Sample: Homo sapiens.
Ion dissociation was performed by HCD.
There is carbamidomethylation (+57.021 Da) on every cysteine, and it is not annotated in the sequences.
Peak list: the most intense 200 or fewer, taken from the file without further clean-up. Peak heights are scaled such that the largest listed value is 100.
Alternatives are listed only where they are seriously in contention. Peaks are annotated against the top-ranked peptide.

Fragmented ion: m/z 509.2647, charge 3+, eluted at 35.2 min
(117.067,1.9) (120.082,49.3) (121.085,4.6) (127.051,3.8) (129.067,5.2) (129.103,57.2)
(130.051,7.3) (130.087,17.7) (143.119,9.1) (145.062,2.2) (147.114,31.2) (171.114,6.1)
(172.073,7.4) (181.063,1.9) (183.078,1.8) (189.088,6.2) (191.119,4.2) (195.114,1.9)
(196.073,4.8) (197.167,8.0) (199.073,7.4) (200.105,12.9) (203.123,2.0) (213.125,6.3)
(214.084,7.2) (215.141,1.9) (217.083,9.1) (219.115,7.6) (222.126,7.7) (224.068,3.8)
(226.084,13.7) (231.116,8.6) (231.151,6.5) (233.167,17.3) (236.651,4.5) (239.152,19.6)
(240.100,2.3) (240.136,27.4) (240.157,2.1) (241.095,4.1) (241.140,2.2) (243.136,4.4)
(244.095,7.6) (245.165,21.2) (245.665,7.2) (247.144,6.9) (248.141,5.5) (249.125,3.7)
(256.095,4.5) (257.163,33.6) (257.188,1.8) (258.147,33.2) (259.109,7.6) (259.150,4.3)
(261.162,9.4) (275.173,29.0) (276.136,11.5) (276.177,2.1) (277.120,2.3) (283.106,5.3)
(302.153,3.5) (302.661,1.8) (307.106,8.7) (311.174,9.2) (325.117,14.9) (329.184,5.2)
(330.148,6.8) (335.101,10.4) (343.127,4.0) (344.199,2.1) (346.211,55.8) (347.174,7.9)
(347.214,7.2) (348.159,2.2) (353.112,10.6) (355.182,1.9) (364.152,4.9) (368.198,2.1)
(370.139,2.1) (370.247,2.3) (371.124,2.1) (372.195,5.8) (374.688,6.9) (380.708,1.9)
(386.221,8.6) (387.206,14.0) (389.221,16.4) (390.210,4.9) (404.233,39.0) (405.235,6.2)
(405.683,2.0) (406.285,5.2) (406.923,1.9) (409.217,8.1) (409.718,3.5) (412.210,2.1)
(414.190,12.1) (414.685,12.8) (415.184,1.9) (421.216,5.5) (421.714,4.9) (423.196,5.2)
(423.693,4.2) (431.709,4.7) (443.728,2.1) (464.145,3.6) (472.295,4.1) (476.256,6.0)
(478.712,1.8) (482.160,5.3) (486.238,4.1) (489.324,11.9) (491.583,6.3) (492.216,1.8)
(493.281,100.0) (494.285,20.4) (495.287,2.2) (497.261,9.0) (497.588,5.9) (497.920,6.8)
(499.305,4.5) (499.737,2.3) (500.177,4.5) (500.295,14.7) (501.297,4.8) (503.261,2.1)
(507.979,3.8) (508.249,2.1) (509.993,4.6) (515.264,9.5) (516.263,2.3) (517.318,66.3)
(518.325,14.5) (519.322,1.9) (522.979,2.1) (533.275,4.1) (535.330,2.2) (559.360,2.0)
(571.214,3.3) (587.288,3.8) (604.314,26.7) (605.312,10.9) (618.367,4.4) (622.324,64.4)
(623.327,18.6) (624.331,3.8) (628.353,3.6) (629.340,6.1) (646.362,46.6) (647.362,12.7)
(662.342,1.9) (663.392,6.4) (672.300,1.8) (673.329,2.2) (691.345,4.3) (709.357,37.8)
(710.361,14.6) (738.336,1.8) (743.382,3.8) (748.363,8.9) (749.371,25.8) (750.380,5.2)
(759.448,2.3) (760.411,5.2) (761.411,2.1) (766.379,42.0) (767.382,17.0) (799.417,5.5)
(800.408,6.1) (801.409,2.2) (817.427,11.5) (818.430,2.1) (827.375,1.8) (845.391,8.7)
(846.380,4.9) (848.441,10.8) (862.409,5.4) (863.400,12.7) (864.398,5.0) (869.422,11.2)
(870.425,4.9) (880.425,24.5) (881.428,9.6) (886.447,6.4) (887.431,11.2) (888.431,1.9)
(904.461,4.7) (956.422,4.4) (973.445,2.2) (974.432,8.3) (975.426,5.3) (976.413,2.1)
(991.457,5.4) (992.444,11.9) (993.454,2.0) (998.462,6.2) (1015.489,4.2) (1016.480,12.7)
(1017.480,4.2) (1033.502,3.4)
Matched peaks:
y1 147.11
y2 275.17
y3 346.21
y4 493.28
y4++ 247.14
y5 622.32
y6 709.36
y6++ 355.18
y7 766.38
y8 880.43
b2 257.16
b3 404.23
b4 517.32
b5 646.36
b6 760.41
b6++ 380.71
b7 817.43
b7++ 409.22
b8 904.46
b9 1033.50
y1-H2O 129.10
y1-NH3 130.09
y2-NH3 258.15
y3-NH3 329.18
y4-NH3 476.26
y5-H2O 604.31
y5-H2O++ 302.66
y6-H2O 691.35
y7-H2O 748.36
y7-H2O++ 374.69
y8-H2O 862.41
y8-NH3 863.40
y8-H2O++ 431.71
y9-H2O 991.46
y9-NH3 992.44
b2-H2O 239.15
b2-NH3 240.14
b3-H2O 386.22
b3-NH3 387.21
b4-H2O 499.31
b4-NH3 500.30
b5-H2O 628.35
b5-NH3 629.34
b6-NH3 743.38
b6-NH3++ 372.20
b7-H2O 799.42
b7-NH3 800.41
b8-H2O 886.45
b8-NH3 887.43
b8-H2O++ 443.73
b9-H2O 1015.49
b9-NH3 1016.48
a4 489.32
a5 618.37
parent-H2O+++ 503.26
int. GS-CO 117.07
int. GS-H2O 127.05
int. GS 145.06
int. NG 172.07
int. SE-CO 189.09
int. FA-CO 191.12
int. SE-H2O 199.07
int. AQ 200.11
int. IE-CO 215.14
int. SE 217.08
int. FA 219.12
int. EN-H2O 226.08
int. FI-CO 233.17
int. IE 243.14
int. EN 244.10
int. QF-CO 248.14
int. EF-CO 249.13
int. EF-H2O 259.11
int. FI 261.16
int. QF 276.14
int. EF 277.12
int. EFA-H2O 330.15
int. FAQ 347.17
int. EFA 348.16
int. SEF 364.15
int. QFI 389.22
immonium F 120.08
immonium F iso1 121.09
b2-H2O iso1 240.16
b2-NH3 iso1 241.14
y2-NH3 iso1 259.15
y2 iso1 276.18
y3 iso1 347.21
b3 iso1 405.24
b7++ iso1 409.72
y4 iso1 494.29
y4 iso2 495.29
b4-NH3 iso1 501.30
b4 iso1 518.33
y5-H2O iso1 605.31
y5 iso1 623.33
y5 iso2 624.33
b5 iso1 647.36
y6 iso1 710.36
b6 iso1 761.41
y7 iso1 767.38
b7-NH3 iso1 801.41
b7 iso1 818.43
y8-NH3 iso1 864.40
y8 iso1 881.43
b8-NH3 iso1 888.43
y9-NH3 iso1 993.45
b9-NH3 iso1 1017.48
Likeliest peptide: KQFIENGSEFAQK (0.99)
Modifications: none
Protein's organism: Homo sapiens
Residues the ladder does not order: K1-Q2